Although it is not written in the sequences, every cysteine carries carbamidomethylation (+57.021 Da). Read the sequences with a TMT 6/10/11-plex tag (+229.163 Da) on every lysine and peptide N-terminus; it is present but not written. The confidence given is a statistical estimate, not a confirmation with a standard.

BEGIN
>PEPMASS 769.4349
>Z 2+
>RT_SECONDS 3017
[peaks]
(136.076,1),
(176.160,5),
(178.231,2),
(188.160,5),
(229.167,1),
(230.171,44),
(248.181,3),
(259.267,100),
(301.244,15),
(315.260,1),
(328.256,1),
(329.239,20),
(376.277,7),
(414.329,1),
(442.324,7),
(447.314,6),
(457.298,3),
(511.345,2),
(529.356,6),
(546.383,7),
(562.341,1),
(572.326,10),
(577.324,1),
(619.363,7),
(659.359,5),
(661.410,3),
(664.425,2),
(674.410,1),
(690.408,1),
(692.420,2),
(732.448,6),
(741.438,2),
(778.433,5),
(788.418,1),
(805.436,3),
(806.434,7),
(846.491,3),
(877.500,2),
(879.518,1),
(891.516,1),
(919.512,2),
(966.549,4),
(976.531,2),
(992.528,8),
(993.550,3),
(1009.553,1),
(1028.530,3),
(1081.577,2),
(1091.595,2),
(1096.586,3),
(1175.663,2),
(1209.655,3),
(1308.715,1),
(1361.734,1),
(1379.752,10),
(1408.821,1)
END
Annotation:
562.34,y3
619.36,y4
732.45,y5
879.52,y6
966.55,y7
1081.58,y8
329.24,b1
457.30,b2
572.33,b3
659.36,b4
806.43,b5
919.51,b6
976.53,b7
788.42,b5-H2O
301.24,a1
778.43,a5
891.52,a6
230.17,cleaved tag
Candidates:
1) VQDSFIGKGE | secure
Modified residues: only the fixed ones
Molecular formula: C63[13C]8H114N14[15N]2O21
Calculated monoisotopic mass: 1536.8554 Da
Error: -0.1 ppm
Intensity explained: 39%
Backbone bonds with an ion: 7 of 9
From protein: NAD kinase 1 (ppnKA, O31612)
Protein positions: 257-266
Precursor neutral mass: 1536.855 Da
Order taken from the database: K8-E10

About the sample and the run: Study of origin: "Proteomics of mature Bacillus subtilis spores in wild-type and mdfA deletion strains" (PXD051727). Sample from Bacillus subtilis PY79. Experimental condition: strain: PY79; material: mature spores; extract: high pH reversed-phase peptide fraction; fraction: 4. Enzymatic digestion was performed using trypsin. Measured on Orbitrap Fusion.